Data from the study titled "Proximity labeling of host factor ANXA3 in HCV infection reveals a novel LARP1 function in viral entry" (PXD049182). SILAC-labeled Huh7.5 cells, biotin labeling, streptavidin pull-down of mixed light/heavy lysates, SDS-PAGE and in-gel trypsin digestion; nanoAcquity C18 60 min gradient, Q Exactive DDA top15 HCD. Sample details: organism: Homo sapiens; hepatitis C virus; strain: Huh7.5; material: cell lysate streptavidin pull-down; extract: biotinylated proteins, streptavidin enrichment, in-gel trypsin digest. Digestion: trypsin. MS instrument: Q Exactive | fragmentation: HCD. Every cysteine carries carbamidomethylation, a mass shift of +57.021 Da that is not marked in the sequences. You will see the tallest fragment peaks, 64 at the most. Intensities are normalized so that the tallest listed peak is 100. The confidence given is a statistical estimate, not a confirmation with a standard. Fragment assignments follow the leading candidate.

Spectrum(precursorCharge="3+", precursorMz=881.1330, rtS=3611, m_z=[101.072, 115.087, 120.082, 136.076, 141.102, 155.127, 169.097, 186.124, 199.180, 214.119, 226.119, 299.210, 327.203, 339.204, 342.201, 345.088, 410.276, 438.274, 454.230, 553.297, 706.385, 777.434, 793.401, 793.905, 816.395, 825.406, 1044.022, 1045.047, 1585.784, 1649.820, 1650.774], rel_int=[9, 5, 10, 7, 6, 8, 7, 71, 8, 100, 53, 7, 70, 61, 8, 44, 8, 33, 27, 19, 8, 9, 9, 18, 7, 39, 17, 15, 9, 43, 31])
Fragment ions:
155.127 → y1
777.434 → y7
1649.820 → y17
825.406 → y17++
214.119 → b2
327.203 → b3
793.401 → y17-CH4SO++
816.395 → y17-H2O++
186.124 → a2
299.210 → a3
226.119 → PQ internal
339.204 → PQL internal
342.201 → LLD internal
438.274 → PQLV internal
454.230 → LDPQ internal
101.072 → imm Q
Candidate sequences:
- NVLLDPQLVPGGGASEM(ox)AVAHALTEK(+8) (probable)
Modified residues: oxidation on M17 and a heavy SILAC label on K26
Matched intensity: 72%
Observed mass: 2640.377 Da
Order not fixed by the main ion series: N1-V2, L4-V9, P10-V19, A20-E25